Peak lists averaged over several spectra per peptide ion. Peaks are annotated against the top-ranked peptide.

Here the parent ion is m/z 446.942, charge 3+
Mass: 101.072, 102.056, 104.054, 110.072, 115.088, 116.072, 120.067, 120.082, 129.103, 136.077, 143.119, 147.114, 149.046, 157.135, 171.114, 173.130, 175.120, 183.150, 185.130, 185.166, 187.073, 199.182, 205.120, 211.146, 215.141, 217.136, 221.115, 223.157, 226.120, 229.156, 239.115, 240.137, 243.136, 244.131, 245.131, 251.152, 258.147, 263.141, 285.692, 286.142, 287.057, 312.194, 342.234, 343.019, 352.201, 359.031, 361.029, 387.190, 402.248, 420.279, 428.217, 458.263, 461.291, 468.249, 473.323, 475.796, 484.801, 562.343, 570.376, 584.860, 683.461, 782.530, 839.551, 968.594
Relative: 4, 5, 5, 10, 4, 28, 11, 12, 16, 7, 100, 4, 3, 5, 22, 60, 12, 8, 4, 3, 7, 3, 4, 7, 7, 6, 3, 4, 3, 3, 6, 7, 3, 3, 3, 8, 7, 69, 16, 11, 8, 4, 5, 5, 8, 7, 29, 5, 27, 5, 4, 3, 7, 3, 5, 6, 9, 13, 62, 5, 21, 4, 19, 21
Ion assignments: [(175.12, "y1"), (473.32, "y4"), (570.38, "y5"), (285.69, "y5^2"), (683.46, "y6"), (342.23, "y6^2"), (782.53, "y7"), (839.55, "y8"), (420.28, "y8^2"), (968.59, "y9"), (484.80, "y9^2"), (584.86, "y11^2"), (171.11, "b2"), (258.15, "b3"), (475.80, "y9-H2O^2"), (240.14, "b3-H2O"), (143.12, "a2"), (183.15, "int. LP-CO"), (187.07, "int. EG"), (211.15, "int. LP"), (215.14, "int. IE-CO"), (243.14, "int. IE"), (286.14, "int. EGV"), (387.19, "int. SIEG"), (102.06, "immonium E")]
Match: GISIEGVLPGKLR - confident
Mods: none
Calculated mass: 1337.8031 Da
Matched intensity: 48%
Cleavages seen: 9 of 12
Residues whose order the peaks leave open: G1-I2, G10-L12

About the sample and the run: Origin (species): Escherichia coli. How were the ions fragmented? By HCD.